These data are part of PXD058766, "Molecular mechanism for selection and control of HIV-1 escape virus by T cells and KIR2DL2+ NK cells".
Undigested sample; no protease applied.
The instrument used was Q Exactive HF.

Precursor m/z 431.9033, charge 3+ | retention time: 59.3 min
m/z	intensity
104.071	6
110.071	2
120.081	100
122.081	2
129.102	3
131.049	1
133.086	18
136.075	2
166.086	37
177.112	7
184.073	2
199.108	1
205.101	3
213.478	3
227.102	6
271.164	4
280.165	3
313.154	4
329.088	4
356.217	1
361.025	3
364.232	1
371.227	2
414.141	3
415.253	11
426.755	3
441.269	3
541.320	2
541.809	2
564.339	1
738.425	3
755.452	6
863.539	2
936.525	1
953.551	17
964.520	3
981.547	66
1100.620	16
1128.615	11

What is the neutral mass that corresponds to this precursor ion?
In daltons, 1292.688, from (m/z − 1.00728) × 3.

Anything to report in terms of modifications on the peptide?
No reportable modification.

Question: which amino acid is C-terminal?
Phenylalanine (F).

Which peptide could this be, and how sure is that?
RIRDTLPEFF (0.99)

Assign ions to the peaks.
120.081: immonium F | 166.086: y(1) | 199.108: int(PE-CO) | 227.102: int(PE) | 271.164: b(4)²⁺ | 313.154: y(2) | 426.755: b(7)²⁺ | 541.320: b(4) | 738.425: b(6)-NH3 | 755.452: b(6) | 953.551: a(8) | 964.520: b(8)-NH3 | 981.547: b(8) | 1100.620: a(9) | 1128.615: b(9)

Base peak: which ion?
m/z 120.081: immonium F, the immonium ion of phenylalanine.